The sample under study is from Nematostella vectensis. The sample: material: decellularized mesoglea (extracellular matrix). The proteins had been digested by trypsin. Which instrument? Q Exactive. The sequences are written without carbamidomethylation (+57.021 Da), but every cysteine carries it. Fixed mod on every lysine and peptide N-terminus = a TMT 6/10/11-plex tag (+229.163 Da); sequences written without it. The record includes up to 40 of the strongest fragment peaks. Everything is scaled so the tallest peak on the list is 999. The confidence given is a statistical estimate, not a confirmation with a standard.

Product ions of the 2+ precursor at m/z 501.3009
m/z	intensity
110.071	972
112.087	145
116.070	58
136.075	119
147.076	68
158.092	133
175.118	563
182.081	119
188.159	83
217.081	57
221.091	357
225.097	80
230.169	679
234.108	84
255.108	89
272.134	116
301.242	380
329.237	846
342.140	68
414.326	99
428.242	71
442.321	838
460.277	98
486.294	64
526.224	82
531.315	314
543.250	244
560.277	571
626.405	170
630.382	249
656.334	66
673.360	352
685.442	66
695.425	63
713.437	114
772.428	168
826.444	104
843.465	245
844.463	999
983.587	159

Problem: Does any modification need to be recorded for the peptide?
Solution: Negative.

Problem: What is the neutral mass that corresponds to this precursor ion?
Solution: Take the m/z, subtract 1.00728, multiply what remains by 2, and you get 1000.587 Da.

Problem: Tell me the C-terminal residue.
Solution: R (arginine).

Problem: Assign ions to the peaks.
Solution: y1+ +R = 175.118 | y5+ = 560.277 | y6+ +I = 673.360 | b1+ +V = 329.237 | b2+ +I = 442.321 | b4+ +PS = 626.405 | b5+ +S = 713.437 | y1-NH3+ = 158.092 | y2-NH3+ = 272.134 | y5-NH3+ = 543.250 | y6-NH3+ = 656.334 | b5-H2O+ = 695.425 | a1+ = 301.242 | a2+ = 414.326 | a5+ = 685.442 | immonium R-NH3 = 112.087 | whole tag = 230.169

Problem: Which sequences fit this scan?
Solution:
- VIPSSNR (confidence 99%)

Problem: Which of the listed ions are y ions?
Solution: y1, y5 and y6.

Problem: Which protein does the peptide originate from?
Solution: Large ribosomal subunit protein uL2 (NEMVEDRAFT_v1g234970, A7S5T9), residues 157 to 163.